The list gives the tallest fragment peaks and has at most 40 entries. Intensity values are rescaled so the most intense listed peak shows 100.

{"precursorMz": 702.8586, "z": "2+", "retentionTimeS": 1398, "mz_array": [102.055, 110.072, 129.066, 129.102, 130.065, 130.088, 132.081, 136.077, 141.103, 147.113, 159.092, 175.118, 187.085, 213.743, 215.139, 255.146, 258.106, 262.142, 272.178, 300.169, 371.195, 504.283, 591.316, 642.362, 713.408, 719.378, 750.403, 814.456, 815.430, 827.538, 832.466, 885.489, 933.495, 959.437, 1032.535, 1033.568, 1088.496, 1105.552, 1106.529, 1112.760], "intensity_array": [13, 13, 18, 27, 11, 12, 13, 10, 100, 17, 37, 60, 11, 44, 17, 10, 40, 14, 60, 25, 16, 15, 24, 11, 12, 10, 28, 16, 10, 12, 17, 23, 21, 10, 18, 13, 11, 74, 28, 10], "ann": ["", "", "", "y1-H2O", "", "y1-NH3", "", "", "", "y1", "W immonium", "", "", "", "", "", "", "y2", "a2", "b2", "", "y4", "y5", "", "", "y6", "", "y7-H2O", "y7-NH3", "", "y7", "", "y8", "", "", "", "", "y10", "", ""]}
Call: IWGDTLQSNKDK
Confidence: 99%
Competing matches: none found
PTMs: none | Formula: C61H97N17O21 | Share of listed intensity explained: 41% | Cleavages seen: 8 of 11 | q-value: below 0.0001 | Taxon: Mycobacterium tuberculosis

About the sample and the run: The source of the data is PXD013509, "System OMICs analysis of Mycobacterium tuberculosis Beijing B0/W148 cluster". The material is from Mycobacterium tuberculosis. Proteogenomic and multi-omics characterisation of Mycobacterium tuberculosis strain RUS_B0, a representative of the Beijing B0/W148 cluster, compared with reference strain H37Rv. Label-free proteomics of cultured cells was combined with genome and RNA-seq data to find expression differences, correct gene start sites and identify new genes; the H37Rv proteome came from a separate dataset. Sample conditions: material: cells; medium: Middlebrook 7H9 with OADC; extract: whole-cell lysate, in-gel trypsin digest. The proteins had been digested by trypsin. Tandem mass spectra were obtained on Q Exactive.